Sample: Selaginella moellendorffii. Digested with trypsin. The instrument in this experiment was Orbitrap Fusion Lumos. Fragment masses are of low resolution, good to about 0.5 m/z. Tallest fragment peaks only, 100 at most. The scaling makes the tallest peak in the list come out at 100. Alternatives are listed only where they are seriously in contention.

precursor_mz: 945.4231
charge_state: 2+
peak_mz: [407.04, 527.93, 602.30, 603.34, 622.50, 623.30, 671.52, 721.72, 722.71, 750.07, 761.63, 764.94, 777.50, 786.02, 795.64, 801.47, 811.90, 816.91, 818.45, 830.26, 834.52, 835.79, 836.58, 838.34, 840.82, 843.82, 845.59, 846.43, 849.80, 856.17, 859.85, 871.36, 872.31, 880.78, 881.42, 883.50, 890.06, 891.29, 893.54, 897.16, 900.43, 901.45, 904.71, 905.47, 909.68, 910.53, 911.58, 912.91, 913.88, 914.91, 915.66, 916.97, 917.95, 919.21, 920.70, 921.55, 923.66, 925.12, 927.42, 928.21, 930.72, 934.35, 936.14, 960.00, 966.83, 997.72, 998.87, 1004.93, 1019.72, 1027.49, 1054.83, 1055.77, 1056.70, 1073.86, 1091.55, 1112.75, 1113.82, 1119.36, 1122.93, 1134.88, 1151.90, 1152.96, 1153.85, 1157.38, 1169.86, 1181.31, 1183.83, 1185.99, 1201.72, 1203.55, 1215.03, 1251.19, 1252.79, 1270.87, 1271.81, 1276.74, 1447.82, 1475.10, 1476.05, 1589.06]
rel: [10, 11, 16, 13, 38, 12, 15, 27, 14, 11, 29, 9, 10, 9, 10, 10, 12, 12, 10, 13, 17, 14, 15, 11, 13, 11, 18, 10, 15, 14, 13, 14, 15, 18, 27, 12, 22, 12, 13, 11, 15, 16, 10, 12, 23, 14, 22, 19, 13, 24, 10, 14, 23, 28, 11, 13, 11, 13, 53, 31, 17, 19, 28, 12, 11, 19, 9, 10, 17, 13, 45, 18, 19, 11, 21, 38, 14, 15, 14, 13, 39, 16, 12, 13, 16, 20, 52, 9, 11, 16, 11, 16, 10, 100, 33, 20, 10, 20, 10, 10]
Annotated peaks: 622.50 y6 | 721.72 y7 | 722.71 y7 isotope | 761.63 b8-NH3 | 845.59 y16++ | 893.54 b9 | 997.72 y9 | 998.87 y9 isotope | 1056.70 b10 | 1112.75 y10 | 1113.82 y10 isotope | 1183.83 y11 | 1252.79 y12-H2O | 1270.87 y12 | 1271.81 y12 isotope | 1589.06 y15
Best candidate: EATNGFSADYIVSESGDK - secure, 99%
PTMs: none | Calculated monoisotopic mass: 1888.8327 Da | Mass error: -0.5 ppm | Bonds covered: 9 of 17 | Protein match: non-specific serine/threonine protein kinase (SELMODRAFT_103506, D8RWQ7) | Protein positions: 16-33 | Species: Selaginella moellendorffii | Neutral mass: 1888.832 Da | Order not fixed by the main ion series: E1-A2, N4-F6, S13-K18